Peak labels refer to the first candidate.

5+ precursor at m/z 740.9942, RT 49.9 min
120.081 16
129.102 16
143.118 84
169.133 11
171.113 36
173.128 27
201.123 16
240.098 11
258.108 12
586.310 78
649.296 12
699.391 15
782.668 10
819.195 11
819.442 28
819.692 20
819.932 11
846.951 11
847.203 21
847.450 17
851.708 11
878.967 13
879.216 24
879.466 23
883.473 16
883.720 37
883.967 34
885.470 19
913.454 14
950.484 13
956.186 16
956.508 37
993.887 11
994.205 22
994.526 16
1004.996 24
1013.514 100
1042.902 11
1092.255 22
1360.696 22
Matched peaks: 586.310 (y5), 699.391 (y6 +L), 885.470 (y7 +W), 1013.514 (y8 +Q), 883.473 (y22+++), 956.186 (y24+++ +SM), 993.887 (y25+++ +I), 1042.902 (y26+++ +F), 171.113 (b2 +AV), 143.118 (a2), 173.128 (int IS-CO), 201.123 (int IS), 240.098 (int EQ-H2O), 258.108 (int EQ), 120.081 (immonium F)
Likeliest peptide: AVEQFFISMDKLRPQALEEIDKVQWLPAWGR
Match confidence: probable, 90%
Runners-up: none close
Modified residues: none; Elemental formula: C171H262N44O46S; Precursor error: +3.0 ppm; Bonds covered: 9 of 30; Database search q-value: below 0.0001; Observed mass: 3699.935 Da; Residues the ladder does not order: A1-V2, E3-F5, S8-M9, D10-V23, P27-R31

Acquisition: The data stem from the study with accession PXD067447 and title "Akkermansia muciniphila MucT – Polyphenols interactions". The sample derives from Akkermansia muciniphila ATCC BAA-835. Sample conditions: strain: MucT (ATCC BAA-835); material: cells; medium: basal medium; treatment: vehicle control; time: 12 h. Proteins were cut into peptides with trypsin. Instrument: Orbitrap Exploris 480; fragmentation: HCD.